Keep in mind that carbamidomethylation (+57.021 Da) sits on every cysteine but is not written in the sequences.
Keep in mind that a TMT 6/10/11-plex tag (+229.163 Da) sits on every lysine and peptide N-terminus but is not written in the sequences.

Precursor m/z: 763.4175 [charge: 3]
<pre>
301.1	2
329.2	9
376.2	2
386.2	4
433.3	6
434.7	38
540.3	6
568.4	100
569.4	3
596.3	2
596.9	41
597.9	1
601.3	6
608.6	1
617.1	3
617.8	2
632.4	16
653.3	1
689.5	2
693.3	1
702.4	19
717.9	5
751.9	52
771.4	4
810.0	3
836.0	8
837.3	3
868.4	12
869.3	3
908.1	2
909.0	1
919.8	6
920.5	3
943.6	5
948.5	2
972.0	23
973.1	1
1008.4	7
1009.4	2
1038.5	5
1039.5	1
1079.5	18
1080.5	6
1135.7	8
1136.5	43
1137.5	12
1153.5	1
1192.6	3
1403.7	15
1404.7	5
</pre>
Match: TGPP[+15.9949]GPSGISGPP[+15.9949]GPP[+15.9949]GPAGK
Certainty: 65%
Precursor neutral mass: 2287.231 Da
Interpreted peaks: 376.2: y1, 386.2: y6^2+, 433.3: y2, 434.7: y7^2+, 568.4: y10^2+, 596.9: y11^2+, 601.3: y4, 771.4: y6, 868.4: y7, 869.3: y7 isotope, 1038.5: y9, 1039.5: y9 isotope, 1135.7: y10, 1153.5: b11, 1192.6: y11

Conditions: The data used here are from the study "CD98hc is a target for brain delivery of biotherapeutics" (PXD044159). In terms of species, the sample is from Homo sapiens. The protein sample was treated with trypsin for digestion. The peptide ions were fragmented by CID; the mass spectrometer was Orbitrap Fusion. Low-resolution MS/MS; allow 0.5 m/z on fragment masses.